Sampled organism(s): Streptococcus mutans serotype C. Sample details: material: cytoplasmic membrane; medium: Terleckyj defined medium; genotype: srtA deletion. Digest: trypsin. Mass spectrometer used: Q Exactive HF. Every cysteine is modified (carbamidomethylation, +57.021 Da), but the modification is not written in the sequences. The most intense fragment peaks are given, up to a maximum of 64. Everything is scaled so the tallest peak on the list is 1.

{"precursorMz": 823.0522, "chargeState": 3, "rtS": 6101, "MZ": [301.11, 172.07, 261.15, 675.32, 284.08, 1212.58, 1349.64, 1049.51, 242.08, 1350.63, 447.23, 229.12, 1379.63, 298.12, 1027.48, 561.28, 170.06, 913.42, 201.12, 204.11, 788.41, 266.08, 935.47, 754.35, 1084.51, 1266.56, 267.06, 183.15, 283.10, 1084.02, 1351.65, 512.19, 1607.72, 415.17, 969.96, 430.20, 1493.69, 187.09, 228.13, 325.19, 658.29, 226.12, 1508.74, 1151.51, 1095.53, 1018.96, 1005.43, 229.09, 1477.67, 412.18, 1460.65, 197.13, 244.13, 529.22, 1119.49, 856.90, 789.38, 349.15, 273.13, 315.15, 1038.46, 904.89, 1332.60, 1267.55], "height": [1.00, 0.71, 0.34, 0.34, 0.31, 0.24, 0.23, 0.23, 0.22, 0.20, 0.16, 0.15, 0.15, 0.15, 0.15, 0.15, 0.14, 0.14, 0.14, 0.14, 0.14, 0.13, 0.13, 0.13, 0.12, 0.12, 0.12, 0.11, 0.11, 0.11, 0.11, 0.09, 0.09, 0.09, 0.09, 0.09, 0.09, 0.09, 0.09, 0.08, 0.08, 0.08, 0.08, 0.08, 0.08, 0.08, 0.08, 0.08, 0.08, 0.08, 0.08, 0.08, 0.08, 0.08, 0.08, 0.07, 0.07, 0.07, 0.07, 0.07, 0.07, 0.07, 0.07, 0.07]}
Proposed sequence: NGEIDINSFQHYNFLNNWNK, 99%
Chemical formula: C111H155N31O34
Calculated monoisotopic mass: 2466.1353 Da
Precursor mass error: -0.2 ppm
Matched intensity: 62%
Backbone bonds with an ion: 14 of 19
Order not shown by the fragments: N1-G2, N7-Q10, N19-K20
Fragment assignments:
ion	m/z
b2	172.07
internal-ID-CO	201.12
internal-IN	228.13
internal-NN	229.09
internal-ID	229.12
y2-NH3	244.13
y2	261.15
b3-H2O	283.10
b3-NH3	284.08
b3	301.11
internal-NSF	349.15
internal-HYN	415.17
y3	447.23
b5-NH3	512.19
b5	529.22
y4	561.28
y5-NH3	658.29
y5	675.32
y6	788.41
y14++	913.42
y7	935.47
y15++	969.96
y16-NH3++	1018.96
y16++	1027.48
y8	1049.51
y17++	1084.02
y9	1212.58
y10-NH3	1332.60
y10	1349.64
y11-NH3	1460.65